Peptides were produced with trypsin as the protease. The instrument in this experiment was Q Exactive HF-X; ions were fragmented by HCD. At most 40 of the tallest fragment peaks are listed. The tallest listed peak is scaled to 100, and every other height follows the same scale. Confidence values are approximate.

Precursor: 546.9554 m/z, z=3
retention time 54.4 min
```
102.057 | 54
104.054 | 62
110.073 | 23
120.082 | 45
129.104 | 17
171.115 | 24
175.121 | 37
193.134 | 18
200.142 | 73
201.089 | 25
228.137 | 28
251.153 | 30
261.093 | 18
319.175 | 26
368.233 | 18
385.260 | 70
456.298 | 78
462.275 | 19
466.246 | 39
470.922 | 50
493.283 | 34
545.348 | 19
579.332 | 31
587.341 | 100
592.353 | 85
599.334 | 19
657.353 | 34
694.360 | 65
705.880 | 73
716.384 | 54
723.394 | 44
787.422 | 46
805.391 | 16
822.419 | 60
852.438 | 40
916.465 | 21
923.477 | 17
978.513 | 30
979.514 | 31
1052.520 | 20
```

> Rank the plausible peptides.
HLIEVMEAEMAPIR
Probability correct: 0.99

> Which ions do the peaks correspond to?
Imm-E at 102.057, Imm-M at 104.054, Imm-H at 110.073, y1 at 175.121, y3^2+ at 193.134, internal-EA at 201.089, b2 at 251.153, internal-ME at 261.093, y3-NH3 at 368.233, y3 at 385.260, y4 at 456.298, b4 at 493.283, y5 at 587.341, b5 at 592.353, y6 at 716.384, b6 at 723.394, y7 at 787.422, b7 at 852.438, y8 at 916.465, b8 at 923.477, b9 at 1052.520

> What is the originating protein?
Tryptophan--tRNA ligase (trpS, A0AB35G172, Leuconostoc gelidum), residues 280 to 293.

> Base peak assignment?
For m/z 587.341, the assignment is y5: the last 5 residues (MAPIR), charge 1+.

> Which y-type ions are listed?
y1, y3, y4, y5, y6, y7 and y8.

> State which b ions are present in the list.
b2, b4, b5, b6, b7, b8 and b9.